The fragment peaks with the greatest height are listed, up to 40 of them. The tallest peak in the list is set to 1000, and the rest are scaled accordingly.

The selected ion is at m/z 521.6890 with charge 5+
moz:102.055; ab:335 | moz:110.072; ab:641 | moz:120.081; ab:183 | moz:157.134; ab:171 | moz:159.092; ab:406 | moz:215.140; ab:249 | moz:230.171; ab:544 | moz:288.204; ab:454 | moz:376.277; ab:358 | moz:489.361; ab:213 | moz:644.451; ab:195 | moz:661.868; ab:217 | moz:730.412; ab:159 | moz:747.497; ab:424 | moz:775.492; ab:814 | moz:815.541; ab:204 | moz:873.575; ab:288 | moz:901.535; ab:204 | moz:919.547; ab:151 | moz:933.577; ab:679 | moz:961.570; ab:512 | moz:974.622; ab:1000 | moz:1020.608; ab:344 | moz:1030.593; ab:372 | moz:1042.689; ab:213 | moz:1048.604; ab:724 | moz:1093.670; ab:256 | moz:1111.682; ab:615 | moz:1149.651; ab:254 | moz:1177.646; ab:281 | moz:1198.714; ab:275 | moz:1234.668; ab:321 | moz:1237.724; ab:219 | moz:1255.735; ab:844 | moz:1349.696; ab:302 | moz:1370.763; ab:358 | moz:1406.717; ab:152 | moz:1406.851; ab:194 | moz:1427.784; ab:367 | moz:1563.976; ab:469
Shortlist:
1. (+229.16)-K(+229.16)GMWSEGN(+0.98)GSHTIRDLK(+229.16) | very high
Molecular formula: C105[13C]12H189N28[15N]3O33S; Theoretical neutral mass: 2603.4098 Da; Share of listed intensity explained: 82%; Backbone bonds with an ion: 13 of 16; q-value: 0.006; Precursor neutral mass: 2603.409 Da; Stretches of unproven order: K1-G2, I13-D15
Fragment assignments: 376.277 (y1 +K(+229.16)), 489.361 (y2 +L), 873.575 (y5 +IRD), 974.622 (y6 +T), 1111.682 (y7 +H), 1198.714 (y8 +S), 1255.735 (y9 +G), 1370.763 (y10 +N(+0.98)), 1427.784 (y11 +G), 644.451 (b2 +(+229.16)-K(+229.16)G), 775.492 (b3 +M), 961.570 (b4 +W), 1048.604 (b5 +S), 1177.646 (b6 +E), 1234.668 (b7 +G), 1349.696 (b8 +N(+0.98)), 1406.717 (b9 +G), 1093.670 (y7-H2O), 1237.724 (y9-H2O), 1030.593 (b5-H2O), 747.497 (a3), 933.577 (a4), 1020.608 (a5), 1149.651 (a6), 215.140 (internal TI), 102.055 (imm E), 110.072 (imm H), 159.092 (imm W), 230.171 (whole tag)

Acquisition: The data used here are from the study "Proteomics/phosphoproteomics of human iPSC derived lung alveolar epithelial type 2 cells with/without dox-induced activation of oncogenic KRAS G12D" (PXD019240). Sample: Homo sapiens. Proteins were proteolysed with trypsin. The instrument was Q Exactive HF-X. Peaks come from MaxQuant's processed lists, in which most multiply charged fragments are given as 1+.